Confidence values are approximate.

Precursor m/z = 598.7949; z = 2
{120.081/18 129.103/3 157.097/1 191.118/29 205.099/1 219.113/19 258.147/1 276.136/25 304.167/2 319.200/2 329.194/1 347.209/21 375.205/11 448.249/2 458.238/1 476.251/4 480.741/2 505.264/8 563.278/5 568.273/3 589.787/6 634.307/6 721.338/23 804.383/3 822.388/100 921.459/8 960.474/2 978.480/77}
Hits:
#1 AFGVTSEGETAK	99%
Calculated mass: 1195.5721 Da
Backbone bonds with an ion: 7 of 11
Ions assigned:
  120.081 imm. F
  129.103 y1-H2O
  157.097 internal GV
  191.118 a2
  205.099 internal FG
  219.113 b2
  258.147 internal GVT
  276.136 b3
  304.167 internal FGV
  319.200 y3
  347.209 a4
  375.205 b4
  458.238 b5-H2O
  476.251 b5
  480.741 y10-H2O++
  505.264 y5
  589.787 prec-H2O++
  634.307 y6
  721.338 y7
  804.383 y8-H2O
  822.388 y8
  921.459 y9
  960.474 y10-H2O
  978.480 y10

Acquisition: Origin (species): Actinidia chinensis. EVs pelleted by ultracentrifugation (100000 g) from germination medium, lysed in RIPA, S-trap trypsin digestion, RP-HPLC (C18 microflow) on TripleTOF 6600+, data-dependent acquisition (Top 30). The sample: material: extracellular vesicles from pollen; treatment: germinated pollen; medium: germination medium (10% sucrose, boric acid, calcium nitrate). Digest: trypsin. The instrument in this experiment was TripleTOF 6600.